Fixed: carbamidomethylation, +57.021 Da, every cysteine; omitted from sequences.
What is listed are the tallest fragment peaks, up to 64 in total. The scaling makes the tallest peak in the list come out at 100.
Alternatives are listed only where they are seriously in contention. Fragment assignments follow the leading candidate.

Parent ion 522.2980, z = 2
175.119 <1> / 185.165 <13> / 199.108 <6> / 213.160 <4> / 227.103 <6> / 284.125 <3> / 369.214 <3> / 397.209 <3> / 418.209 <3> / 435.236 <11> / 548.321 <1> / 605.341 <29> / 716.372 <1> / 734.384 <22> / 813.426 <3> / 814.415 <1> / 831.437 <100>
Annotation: y1 at 175.119; y3 at 435.236; y4 at 548.321; y5 at 605.341; y6 at 734.384; y7 at 831.437; b2 at 213.160; y3-NH3 at 418.209; y6-H2O at 716.372; y7-H2O at 813.426; y7-NH3 at 814.415; a2 at 185.165; int(PE-CO) at 199.108; int(PE) at 227.103; int(PEG) at 284.125; int(PEGL) at 397.209
First choice: IVPEGLPYR
Assignment confidence: almost certain, 99%
Modifications: none | Theoretical neutral mass: 1042.5811 Da | Error: +0.3 ppm | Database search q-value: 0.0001 | Measured neutral mass: 1042.581 Da

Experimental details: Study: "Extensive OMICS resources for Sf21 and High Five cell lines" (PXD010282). Species in the dataset: Spodoptera frugiperda and Trichoplusia ni. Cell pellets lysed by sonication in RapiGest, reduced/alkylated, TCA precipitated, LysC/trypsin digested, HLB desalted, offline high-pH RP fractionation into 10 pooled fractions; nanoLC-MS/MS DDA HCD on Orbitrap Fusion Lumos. The peptides result from digestion with trypsin. Multiply charged fragments may be listed at their singly charged m/z, since the data were charge-deconvoluted.